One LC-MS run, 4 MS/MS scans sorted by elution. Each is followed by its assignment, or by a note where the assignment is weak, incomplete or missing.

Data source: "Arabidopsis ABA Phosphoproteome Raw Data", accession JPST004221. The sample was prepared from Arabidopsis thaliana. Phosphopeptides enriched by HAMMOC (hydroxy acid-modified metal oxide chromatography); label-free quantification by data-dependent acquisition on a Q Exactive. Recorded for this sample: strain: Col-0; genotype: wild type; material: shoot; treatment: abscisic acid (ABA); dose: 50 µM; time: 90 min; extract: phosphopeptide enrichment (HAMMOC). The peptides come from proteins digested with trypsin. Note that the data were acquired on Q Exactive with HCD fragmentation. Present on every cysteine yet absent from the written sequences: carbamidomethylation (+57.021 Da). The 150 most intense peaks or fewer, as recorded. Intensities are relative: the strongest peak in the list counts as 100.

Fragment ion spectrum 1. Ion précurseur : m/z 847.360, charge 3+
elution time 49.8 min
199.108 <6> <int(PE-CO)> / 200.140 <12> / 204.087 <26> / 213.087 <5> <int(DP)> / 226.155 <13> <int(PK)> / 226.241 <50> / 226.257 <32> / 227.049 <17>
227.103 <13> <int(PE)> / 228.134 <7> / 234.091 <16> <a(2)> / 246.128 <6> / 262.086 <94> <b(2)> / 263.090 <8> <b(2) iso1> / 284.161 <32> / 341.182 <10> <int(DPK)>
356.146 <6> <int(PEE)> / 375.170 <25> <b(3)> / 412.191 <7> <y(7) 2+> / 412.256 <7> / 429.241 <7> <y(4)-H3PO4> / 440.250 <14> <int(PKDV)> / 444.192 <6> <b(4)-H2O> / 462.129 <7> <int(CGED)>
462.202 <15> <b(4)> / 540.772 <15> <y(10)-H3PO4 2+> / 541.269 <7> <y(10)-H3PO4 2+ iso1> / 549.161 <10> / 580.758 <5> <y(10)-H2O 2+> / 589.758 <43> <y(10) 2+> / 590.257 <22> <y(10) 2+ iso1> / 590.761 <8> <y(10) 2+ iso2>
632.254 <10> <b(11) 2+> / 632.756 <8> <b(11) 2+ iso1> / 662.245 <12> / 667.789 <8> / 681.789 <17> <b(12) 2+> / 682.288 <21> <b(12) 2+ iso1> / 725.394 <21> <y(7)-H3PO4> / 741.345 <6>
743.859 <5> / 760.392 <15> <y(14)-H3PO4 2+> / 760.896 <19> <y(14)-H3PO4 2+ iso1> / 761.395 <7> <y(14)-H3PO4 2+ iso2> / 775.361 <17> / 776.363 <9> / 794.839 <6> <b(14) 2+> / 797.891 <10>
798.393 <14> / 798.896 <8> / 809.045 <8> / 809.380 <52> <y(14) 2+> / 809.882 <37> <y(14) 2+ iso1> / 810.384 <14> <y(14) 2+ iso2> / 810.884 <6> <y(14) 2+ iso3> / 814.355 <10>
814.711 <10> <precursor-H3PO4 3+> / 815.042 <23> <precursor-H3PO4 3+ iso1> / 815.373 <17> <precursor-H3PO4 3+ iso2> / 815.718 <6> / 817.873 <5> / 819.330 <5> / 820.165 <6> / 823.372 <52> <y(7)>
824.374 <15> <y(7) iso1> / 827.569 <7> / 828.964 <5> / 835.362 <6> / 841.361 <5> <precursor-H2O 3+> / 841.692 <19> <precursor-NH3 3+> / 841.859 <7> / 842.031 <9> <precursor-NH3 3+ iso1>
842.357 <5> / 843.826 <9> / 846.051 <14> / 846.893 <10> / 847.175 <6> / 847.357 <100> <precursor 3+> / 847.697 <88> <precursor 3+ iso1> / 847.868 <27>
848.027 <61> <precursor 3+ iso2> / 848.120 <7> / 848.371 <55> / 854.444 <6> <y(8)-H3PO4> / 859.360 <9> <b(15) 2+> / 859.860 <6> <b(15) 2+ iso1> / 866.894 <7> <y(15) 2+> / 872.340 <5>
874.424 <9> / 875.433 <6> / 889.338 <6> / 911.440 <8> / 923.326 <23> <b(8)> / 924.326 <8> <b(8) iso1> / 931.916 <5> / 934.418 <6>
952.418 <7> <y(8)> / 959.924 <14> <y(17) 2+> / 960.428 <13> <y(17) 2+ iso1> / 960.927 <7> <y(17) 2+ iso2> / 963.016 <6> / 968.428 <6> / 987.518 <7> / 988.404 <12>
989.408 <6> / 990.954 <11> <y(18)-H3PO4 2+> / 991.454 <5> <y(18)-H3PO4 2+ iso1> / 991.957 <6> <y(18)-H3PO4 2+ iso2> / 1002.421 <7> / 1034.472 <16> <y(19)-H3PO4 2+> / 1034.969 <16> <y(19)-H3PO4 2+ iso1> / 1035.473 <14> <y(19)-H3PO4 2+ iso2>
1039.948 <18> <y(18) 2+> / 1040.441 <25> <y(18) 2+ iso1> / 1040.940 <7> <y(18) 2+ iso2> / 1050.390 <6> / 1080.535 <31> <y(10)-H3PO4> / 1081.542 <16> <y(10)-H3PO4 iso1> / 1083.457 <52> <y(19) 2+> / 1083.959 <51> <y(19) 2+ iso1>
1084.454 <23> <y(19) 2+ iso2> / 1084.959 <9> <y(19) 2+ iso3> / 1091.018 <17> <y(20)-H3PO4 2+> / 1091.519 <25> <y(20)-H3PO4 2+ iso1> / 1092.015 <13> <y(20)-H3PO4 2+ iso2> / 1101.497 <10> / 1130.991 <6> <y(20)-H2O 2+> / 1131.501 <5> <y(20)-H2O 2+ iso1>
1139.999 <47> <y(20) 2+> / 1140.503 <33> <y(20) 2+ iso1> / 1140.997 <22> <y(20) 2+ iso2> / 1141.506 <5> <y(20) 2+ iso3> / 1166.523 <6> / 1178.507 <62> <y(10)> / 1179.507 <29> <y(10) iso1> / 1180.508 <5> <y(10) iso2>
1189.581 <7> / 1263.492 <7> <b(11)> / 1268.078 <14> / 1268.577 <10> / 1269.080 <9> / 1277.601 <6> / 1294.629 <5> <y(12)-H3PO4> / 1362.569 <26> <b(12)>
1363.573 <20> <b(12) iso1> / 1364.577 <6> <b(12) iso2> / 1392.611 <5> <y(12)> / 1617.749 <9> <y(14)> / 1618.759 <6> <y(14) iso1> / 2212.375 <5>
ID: TCLSCGEDPKDVPEEPAQNS[Phospho]VK - firm
Modified residues: phosphorylation on S20; Molecular formula: C100H163N28O43PS2; Observed mass: 2539.058 Da

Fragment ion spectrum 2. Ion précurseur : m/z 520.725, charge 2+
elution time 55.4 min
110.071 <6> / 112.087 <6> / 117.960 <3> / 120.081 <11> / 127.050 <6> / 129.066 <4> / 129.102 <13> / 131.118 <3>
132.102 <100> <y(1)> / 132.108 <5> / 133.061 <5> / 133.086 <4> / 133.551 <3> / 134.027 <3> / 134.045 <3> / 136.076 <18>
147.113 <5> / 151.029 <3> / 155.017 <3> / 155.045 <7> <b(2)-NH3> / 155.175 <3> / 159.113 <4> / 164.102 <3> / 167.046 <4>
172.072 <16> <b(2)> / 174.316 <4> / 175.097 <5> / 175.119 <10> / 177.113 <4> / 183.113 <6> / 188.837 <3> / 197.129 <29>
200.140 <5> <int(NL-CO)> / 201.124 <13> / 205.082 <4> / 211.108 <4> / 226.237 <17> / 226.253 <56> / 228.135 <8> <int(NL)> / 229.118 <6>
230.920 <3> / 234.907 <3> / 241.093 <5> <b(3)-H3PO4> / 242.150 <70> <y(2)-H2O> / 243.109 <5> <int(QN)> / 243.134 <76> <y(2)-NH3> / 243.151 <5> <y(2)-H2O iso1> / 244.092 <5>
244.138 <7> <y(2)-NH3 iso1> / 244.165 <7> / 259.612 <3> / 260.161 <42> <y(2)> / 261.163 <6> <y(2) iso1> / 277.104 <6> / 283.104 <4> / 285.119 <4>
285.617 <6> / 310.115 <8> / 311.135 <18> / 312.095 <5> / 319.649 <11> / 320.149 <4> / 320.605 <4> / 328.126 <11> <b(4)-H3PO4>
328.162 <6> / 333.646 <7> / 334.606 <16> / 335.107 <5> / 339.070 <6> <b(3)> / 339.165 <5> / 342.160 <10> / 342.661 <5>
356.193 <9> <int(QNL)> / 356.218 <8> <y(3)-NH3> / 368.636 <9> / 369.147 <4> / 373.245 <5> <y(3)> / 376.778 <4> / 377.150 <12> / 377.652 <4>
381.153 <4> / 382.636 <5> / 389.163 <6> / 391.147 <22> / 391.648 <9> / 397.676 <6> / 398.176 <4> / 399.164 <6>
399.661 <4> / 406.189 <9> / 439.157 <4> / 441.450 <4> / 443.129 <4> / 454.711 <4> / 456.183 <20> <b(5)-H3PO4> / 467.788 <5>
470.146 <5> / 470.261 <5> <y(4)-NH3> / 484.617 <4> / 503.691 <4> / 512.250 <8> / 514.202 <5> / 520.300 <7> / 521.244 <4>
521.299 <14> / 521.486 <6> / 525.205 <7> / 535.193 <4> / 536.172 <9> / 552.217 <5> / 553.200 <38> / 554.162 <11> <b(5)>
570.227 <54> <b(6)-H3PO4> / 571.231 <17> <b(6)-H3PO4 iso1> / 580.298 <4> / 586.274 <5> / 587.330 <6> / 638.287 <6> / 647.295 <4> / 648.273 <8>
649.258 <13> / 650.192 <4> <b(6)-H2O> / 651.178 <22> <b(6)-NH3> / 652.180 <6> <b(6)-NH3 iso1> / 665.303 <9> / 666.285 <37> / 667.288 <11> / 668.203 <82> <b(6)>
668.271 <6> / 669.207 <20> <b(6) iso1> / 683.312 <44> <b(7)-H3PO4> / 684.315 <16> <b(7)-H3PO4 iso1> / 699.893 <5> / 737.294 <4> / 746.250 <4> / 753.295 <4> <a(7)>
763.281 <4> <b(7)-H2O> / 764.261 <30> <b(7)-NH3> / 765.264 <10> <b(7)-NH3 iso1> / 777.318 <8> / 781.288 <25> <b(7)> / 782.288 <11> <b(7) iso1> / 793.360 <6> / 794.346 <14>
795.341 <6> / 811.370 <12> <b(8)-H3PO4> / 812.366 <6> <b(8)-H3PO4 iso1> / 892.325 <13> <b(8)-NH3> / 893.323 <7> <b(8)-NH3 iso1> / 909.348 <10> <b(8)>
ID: GNS[Phospho]SQNLQL - fair / GNSS[Phospho]QNLQL - speculative
Observed mass: 1039.435 Da

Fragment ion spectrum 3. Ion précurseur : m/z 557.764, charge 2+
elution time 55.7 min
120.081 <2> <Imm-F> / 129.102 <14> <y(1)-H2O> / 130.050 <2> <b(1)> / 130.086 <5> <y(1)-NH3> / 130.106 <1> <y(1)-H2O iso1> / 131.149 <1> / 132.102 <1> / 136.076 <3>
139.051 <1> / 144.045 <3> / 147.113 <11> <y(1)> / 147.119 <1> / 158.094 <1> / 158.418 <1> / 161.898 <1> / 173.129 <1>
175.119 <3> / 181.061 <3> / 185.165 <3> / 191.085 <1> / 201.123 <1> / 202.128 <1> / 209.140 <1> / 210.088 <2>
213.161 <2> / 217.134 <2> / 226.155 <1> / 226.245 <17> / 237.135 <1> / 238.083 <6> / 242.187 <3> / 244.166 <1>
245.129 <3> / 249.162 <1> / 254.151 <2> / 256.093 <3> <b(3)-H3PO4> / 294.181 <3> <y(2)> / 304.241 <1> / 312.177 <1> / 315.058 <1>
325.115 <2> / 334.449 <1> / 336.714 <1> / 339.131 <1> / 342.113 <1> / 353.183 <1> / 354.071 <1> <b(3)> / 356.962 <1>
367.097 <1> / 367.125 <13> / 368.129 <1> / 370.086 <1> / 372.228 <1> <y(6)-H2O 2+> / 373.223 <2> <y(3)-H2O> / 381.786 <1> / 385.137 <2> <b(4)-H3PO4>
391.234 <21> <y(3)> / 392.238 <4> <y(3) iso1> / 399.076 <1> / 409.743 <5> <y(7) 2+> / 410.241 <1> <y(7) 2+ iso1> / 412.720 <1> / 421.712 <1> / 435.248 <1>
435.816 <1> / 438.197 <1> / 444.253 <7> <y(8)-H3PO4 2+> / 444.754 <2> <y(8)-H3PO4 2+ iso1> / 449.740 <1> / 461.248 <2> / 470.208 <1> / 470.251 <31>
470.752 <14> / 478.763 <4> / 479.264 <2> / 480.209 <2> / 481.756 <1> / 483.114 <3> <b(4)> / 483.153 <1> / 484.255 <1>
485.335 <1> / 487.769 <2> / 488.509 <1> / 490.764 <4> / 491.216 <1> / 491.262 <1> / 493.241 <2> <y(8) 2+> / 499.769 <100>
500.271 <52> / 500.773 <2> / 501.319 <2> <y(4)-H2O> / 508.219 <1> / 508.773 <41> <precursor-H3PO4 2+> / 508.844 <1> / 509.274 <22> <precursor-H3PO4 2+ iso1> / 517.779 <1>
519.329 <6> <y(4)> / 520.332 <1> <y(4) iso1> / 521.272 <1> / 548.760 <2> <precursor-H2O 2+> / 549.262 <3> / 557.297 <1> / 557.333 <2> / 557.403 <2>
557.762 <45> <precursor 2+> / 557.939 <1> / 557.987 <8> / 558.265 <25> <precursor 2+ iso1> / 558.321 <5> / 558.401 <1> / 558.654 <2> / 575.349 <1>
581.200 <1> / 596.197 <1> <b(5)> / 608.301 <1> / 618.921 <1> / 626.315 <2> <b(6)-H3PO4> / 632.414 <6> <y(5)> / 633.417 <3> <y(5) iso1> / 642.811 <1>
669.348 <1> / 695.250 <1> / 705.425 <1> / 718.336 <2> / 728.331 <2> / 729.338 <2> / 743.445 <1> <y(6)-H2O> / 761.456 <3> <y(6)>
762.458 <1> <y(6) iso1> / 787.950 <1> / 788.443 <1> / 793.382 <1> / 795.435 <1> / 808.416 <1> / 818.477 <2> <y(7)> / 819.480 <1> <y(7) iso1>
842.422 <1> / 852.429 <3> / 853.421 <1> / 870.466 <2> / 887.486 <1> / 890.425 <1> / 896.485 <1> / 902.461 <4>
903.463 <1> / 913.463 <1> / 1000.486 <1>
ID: [Acetyl]-SS[Phospho]GELKPFK - firm
Modified residues: acetylation on the N-terminus and phosphorylation on S2; Molecular formula: C47H76N11O18P; From protein: (thale cress) hypothetical protein (At1g21520, A0A178W4Y4); Position in protein: 2-10; Protein's organism: Arabidopsis thaliana; Observed mass: 1113.513 Da

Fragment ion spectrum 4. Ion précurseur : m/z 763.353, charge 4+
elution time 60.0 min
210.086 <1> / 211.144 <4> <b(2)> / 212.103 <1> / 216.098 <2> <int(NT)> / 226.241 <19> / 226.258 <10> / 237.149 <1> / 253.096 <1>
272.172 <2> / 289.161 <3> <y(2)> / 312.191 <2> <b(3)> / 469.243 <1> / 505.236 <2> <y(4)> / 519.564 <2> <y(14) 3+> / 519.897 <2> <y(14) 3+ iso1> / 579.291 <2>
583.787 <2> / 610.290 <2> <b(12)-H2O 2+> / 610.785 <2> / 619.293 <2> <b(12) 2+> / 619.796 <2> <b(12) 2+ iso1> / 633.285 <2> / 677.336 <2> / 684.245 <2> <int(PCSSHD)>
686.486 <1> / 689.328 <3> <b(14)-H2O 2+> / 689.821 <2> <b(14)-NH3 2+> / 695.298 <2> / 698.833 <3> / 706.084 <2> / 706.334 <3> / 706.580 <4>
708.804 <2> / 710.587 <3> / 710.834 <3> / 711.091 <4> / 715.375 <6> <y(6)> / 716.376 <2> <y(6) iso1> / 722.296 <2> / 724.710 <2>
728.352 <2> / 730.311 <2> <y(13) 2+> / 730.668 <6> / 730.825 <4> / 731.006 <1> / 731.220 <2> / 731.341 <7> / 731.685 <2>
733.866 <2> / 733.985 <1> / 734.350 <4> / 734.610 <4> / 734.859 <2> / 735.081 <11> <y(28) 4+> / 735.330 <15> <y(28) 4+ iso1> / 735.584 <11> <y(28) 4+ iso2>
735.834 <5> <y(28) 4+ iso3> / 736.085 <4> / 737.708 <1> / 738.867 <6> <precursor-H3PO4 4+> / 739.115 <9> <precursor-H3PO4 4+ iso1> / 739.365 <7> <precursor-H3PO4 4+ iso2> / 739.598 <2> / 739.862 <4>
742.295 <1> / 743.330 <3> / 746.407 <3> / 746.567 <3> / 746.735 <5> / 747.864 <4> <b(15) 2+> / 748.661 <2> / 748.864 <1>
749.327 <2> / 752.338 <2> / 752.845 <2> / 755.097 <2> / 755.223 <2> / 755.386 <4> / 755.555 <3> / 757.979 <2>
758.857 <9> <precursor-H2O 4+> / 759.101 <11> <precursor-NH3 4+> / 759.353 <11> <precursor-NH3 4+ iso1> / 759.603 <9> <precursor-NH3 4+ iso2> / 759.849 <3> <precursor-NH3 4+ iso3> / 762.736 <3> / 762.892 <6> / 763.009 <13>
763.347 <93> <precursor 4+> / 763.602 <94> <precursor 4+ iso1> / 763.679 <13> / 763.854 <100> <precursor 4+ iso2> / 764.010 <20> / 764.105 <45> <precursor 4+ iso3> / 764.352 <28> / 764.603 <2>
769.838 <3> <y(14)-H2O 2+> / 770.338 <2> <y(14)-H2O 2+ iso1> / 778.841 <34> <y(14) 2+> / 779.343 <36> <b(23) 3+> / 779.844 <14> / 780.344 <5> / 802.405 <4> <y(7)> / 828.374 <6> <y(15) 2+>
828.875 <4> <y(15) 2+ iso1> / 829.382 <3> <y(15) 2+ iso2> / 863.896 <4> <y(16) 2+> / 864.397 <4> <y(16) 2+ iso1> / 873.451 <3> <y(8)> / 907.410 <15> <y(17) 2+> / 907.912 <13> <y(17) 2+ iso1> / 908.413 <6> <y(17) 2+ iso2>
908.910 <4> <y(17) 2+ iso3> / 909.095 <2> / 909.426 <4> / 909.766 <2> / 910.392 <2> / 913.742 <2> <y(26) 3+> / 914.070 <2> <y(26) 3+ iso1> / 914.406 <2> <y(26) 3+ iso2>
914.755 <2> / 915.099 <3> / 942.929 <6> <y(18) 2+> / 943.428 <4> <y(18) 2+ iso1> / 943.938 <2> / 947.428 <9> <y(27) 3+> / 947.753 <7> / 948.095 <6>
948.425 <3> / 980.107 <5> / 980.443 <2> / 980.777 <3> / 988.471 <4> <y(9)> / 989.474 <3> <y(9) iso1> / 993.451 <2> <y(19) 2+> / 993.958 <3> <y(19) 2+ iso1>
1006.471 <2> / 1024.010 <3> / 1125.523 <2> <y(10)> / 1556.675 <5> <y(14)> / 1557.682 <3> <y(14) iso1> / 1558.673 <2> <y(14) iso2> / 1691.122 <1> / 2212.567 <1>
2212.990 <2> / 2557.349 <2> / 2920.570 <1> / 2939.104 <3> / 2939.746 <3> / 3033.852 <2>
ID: LPTS[Phospho]SSGKLNTASAVPCSSHDASPISENR - speculative / LPTSS[Phospho]SGKLNTASAVPCSSHDASPISENR - speculative / LPTSSS[Phospho]GKLNTASAVPCSSHDASPISENR - speculative
Observed mass: 3049.383 Da